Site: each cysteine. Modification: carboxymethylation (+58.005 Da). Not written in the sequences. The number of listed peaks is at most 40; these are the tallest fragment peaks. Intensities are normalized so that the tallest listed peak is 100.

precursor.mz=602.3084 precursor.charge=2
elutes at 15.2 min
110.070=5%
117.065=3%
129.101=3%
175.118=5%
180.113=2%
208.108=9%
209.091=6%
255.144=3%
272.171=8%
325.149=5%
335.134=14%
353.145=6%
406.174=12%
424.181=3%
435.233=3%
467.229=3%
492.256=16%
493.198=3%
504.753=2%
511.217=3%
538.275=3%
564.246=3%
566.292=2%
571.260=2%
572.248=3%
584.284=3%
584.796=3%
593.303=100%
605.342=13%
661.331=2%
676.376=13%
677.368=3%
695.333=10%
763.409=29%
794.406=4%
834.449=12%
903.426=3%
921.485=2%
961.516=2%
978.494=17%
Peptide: QPGSASALGYPR (0.99)
Molecular formula: C52H82N16O17
Precursor mass error: -1.8 ppm
Intensity explained: 76%
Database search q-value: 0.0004
Protein: Protein SPATA31F1 (SPATA31F1, Q6ZU69)
Organism: Homo sapiens
Neutral mass: 1202.602 Da
Labelled peaks:
precursor-H2O++ 593.303
y7 763.409
y10 978.494
y4 492.256
y6 676.376
y5 605.342
y8 834.449
b8-NH3 695.333
b2-H2O 208.108
y2 272.171
b2-NH3 209.091
b4-NH3 353.145
y1 175.118
b5-NH3 424.181
y11++ 538.275
a3 255.144
y3 435.233
b6-NH3 511.217
y9 921.485

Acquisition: The sample was taken from Homo sapiens. Protein digestion was performed with trypsin. What were the spectra measured on? Orbitrap Fusion Lumos.